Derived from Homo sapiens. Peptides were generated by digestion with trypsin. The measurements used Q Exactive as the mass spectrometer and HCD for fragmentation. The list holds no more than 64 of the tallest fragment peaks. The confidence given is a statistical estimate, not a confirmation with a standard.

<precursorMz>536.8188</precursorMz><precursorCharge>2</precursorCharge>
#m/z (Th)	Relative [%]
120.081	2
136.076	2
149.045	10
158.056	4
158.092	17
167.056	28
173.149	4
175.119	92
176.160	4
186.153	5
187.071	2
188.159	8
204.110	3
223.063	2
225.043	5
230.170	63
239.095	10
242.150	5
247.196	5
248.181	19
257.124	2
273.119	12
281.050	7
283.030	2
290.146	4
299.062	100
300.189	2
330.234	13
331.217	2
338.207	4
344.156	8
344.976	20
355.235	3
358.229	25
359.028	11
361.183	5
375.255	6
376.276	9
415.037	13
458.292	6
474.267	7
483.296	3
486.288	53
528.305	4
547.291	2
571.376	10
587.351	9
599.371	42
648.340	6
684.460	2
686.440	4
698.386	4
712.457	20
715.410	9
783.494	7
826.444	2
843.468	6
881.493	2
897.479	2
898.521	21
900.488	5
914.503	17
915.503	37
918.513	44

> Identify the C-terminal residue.
That is arginine (R).

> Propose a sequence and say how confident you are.
  (tmt)-QQLLADR (prob. 99%)

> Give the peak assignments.
* 175.12 = y(1)
* 290.15 = y(2)
* 361.18 = y(3)
* 474.27 = y(4)
* 587.35 = y(5)
* 715.41 = y(6)
* 358.23 = b(1)
* 486.29 = b(2)
* 599.37 = b(3)
* 712.46 = b(4)
* 783.49 = b(5)
* 898.52 = b(6)
* 158.09 = y(1)-17
* 273.12 = y(2)-17
* 344.16 = y(3)-17
* 698.39 = y(6)-17
* 881.49 = b(6)-17
* 330.23 = a(1)
* 458.29 = a(2)
* 571.38 = a(3)
* 684.46 = a(4)
* 528.31 = precursor-17^2+
* 187.07 = AD internal
* 242.15 = QL internal
* 355.24 = QLL internal
* 230.17 = cleaved tag

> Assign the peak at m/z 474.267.
At m/z 474.267 the ion is y(4), which denotes the last 4 residues (LADR), charge 1+.

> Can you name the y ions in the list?
y1, y2, y3, y4, y5 and y6.